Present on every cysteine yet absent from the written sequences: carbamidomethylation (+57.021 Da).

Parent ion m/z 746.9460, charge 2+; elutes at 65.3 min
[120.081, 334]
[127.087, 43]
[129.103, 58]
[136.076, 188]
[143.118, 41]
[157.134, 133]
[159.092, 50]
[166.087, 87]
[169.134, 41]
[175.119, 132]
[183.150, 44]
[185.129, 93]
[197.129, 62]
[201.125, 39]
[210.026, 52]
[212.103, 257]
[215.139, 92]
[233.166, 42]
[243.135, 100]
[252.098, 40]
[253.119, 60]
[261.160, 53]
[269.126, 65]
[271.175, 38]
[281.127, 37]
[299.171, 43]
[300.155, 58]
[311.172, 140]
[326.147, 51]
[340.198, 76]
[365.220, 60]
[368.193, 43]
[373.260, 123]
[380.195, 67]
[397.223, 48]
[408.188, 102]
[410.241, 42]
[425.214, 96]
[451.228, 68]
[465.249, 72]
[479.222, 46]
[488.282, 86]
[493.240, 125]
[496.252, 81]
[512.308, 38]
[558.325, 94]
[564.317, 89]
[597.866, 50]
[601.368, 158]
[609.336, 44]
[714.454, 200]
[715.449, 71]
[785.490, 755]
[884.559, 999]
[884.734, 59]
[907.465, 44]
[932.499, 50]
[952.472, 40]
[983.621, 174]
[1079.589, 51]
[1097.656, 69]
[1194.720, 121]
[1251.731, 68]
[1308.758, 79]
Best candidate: LAGGPNVVALLDVVR (prob. 99%)
Mods: none
Monoisotopic mass: 1491.8773 Da
Error: +0.1 ppm
Share of listed intensity explained: 59%
Cleavages seen: 11 of 14
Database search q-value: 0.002
Precursor neutral mass: 1491.877 Da
Cleavage: one end was not made by the enzyme
Fragment ions: 157.134 is a2; 175.119 is y1; 185.129 is b2; 212.103 is internal PN; 269.126 is internal GPN; 271.175 is a4; 299.171 is b4; 311.172 is internal PNV; 326.147 is internal GGPN; 368.193 is internal GPNV; 373.260 is y3; 410.241 is internal PNVV; 488.282 is y4; 493.240 is b6-NH3; 597.866 is y11++; 601.368 is y5; 609.336 is b7; 714.454 is y6; 785.490 is y7; 884.559 is y8; 983.621 is y9; 1194.720 is y11; 1251.731 is y12; 1308.758 is y13

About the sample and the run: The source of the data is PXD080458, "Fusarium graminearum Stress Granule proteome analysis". This sample is of Fusarium graminearum origin. Conditions of this sample: extract: stress granule-enriched fraction. The proteins underwent trypsin digestion. The instrument in this experiment was Q Exactive.